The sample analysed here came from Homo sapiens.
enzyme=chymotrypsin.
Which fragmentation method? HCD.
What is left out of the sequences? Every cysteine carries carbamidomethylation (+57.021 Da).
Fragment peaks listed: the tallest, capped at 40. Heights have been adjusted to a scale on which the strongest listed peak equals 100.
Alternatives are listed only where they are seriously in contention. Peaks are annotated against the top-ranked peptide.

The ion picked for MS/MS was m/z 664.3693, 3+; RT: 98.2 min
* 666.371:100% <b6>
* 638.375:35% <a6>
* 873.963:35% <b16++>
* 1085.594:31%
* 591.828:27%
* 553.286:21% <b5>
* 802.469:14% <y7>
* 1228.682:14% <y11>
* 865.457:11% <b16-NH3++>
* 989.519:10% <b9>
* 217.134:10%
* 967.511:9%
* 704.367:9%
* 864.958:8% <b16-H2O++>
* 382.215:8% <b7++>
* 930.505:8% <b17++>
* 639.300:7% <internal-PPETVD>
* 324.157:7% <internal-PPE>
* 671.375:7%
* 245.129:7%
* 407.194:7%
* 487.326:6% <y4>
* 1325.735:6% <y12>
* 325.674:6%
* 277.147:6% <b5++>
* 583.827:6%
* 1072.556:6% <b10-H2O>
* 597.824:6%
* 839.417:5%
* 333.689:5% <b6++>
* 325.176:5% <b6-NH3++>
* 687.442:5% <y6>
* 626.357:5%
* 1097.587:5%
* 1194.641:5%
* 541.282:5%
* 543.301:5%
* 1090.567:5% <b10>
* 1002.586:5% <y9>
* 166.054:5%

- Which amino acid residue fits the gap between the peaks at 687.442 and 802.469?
  The gap amounts to 115.027; the matching residue is aspartate (D) at residue mass 115.027.

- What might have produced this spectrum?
  1) ARNPNLPPETVDSLKNIL (99%)

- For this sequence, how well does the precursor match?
  The mass error is +0.7 ppm, as the calculated m/z is 664.3689.

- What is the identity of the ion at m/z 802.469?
  The m/z 802.469 peak is y7, meaning the last 7 residues (DSLKNIL), charge 1+.